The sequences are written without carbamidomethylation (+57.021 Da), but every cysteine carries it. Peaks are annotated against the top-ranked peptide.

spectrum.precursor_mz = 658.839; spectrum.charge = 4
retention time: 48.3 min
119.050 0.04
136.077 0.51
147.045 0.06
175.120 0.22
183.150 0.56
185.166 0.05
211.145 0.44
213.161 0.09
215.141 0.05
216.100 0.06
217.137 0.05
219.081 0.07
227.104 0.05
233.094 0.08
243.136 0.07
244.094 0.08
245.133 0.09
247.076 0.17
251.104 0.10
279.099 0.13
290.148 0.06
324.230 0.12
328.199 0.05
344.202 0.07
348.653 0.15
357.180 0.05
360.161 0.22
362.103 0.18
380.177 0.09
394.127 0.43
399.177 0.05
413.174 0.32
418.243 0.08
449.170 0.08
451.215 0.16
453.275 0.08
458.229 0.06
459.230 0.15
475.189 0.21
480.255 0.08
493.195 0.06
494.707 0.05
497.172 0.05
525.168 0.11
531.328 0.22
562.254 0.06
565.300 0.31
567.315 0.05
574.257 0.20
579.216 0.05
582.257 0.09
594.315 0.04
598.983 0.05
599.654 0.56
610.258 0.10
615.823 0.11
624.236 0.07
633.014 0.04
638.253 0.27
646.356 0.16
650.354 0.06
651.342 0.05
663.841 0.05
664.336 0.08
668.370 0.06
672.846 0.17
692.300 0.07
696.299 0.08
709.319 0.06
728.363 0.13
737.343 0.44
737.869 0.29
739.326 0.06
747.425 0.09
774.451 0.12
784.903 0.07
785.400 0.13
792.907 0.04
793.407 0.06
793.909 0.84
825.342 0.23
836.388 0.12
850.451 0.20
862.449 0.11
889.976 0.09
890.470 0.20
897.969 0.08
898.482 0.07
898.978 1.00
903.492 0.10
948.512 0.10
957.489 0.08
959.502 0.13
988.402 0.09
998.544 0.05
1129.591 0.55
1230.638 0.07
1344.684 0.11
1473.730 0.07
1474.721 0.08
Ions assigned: imm(Y) 136.077 | y1 175.120 | int PI-28 183.150 | int LV-28 185.166 | int PI 211.145 | int LV 213.161 | int IE-28 215.141 | int NT 216.100 | int ML-28 217.137 | int DM-28 219.081 | int PE 227.104 | int IE 243.136 | int EN 244.094 | int ML 245.133 | int DM 247.076 | a2 251.104 | b2 279.099 | y2 290.148 | int PII 324.230 | int MLV 344.202 | int IEN 357.180 | int DML 360.161 | int DDM 362.103 | b3 394.127 | y3 418.243 | int PIIE 453.275 | int IENT 458.229 | int DMLV 459.230 | int DDML 475.189 | a4 497.172 | b4 525.168 | y4 531.328 | y9(2+) 565.300 | int PIIEN 567.315 | y15(3+) 599.654 | a5 610.258 | y10(2+) 615.823 | b5 638.253 | y5 646.356 | y11-18(2+) 663.841 | y11-17(2+) 664.336 | int PIIENT 668.370 | y11(2+) 672.846 | y12-18(2+) 728.363 | y6 774.451 | y13-18(2+) 784.903 | y13-17(2+) 785.400 | y13(2+) 793.909 | b7 836.388 | y14(2+) 850.451 | y15-18(2+) 889.976 | y15-17(2+) 890.470 | y15(2+) 898.978 | y7 903.492 | y16(2+) 948.512 | y9 1129.591 | y10 1230.638 | y11 1344.684 | y12 1473.730 | y12 13C 1474.721
Match: YDDMLVVPIIENTPEEKDLKDR [secure]
Modifications: none
Molecular formula: C115H186N28O40S
Calculated mass: 2631.3102 Da
Bonds covered: 19 of 21
Protein match: Methylthioribulose-1-phosphate dehydratase (APIP, Q96GX9)
Protein positions: 155-176
Taxon: Homo sapiens
Precursor neutral mass: 2631.327 Da

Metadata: Sample organism: Homo sapiens. Digestion was done with trypsin. The spectra were recorded with HCD fragmentation.